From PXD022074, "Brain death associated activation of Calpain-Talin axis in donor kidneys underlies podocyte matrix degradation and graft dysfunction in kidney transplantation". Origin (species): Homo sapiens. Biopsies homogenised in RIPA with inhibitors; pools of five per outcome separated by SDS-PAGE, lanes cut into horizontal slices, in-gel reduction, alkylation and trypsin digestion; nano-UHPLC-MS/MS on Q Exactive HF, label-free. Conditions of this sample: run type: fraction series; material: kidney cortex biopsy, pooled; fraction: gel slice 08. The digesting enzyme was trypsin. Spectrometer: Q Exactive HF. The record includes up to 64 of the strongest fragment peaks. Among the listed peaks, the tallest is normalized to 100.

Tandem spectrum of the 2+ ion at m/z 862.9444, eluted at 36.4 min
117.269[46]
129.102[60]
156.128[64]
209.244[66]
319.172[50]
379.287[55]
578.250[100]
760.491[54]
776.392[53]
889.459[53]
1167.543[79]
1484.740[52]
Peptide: LTGGTKDYIVVGSDSGR (0.90)
Calculated monoisotopic mass: 1723.8741 Da; Backbone bonds with an ion: 5 of 16; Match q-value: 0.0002; Protein: Splicing factor 3B subunit 3 (SF3B3, Q15393); Protein's organism: Homo sapiens; Neutral mass: 1723.874 Da; Residues the ladder does not order: L1-K6, D7-Y8, G12-D14, S15-R17
What each peak is: 319.172 y3, 578.250 y6, 776.392 y8, 889.459 y9, 1167.543 y11